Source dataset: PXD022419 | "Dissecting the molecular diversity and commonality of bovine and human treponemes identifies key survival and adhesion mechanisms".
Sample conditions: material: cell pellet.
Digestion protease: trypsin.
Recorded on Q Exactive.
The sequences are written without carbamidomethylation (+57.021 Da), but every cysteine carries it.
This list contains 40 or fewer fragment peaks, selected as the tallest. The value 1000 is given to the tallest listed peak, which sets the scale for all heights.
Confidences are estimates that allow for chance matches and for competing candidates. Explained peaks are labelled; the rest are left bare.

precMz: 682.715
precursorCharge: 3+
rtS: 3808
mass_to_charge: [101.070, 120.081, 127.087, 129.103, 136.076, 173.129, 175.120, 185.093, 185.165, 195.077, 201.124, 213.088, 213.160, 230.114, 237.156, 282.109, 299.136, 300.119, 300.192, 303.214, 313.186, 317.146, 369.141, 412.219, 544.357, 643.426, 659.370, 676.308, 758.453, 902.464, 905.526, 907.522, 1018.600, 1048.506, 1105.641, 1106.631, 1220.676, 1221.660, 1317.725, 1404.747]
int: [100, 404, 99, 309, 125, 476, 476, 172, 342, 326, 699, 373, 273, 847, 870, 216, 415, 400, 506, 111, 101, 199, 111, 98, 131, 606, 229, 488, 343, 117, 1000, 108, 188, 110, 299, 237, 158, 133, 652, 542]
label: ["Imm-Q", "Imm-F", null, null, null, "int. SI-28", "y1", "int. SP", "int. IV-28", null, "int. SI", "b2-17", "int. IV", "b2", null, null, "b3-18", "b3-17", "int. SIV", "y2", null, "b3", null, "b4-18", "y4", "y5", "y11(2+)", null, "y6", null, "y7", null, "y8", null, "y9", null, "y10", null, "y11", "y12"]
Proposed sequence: TQSIVISPDSIFDVQIKR, very high
Modified residues: none; Formula: C91H152N24O29; Matched intensity: 75%; Bond coverage: 13 of 17; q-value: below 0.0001; Order taken from the database: T1-Q2, I4-I6, Q15-I16